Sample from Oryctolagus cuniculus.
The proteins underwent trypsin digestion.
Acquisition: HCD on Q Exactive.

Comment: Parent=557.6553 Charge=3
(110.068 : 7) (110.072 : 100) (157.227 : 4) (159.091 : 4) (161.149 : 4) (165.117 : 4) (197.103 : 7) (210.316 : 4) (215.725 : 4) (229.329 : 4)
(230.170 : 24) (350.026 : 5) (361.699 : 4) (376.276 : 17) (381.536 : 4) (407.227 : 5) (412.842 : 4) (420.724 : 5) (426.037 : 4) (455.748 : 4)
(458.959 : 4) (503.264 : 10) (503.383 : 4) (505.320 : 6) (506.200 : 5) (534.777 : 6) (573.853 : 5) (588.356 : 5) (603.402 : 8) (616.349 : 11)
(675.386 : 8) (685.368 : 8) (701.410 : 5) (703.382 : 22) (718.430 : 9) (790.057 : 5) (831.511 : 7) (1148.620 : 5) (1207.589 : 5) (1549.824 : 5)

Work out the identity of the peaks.
y1+ +K[+229.1629] 376.276
y3+ +NL 603.402
y4+ +D 718.430
y5+ +L 831.511
b3+ +[+229.1629]-SEG 503.264
b4+ +L 616.349
b5+ +S 703.382
b6++ +H 420.724
b8++ +LD 534.777
b5-H2O+ 685.368
a4+ 588.356
a5+ 675.386
imm. H 110.072
whole tag 230.170

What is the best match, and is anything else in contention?
[+229.1629]-SEGLSHLDNLK[+229.1629]
Assignment confidence: almost certain
Competing matches: none

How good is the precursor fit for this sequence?
The calculated m/z comes out at 557.6541, for an error of +2.1 ppm.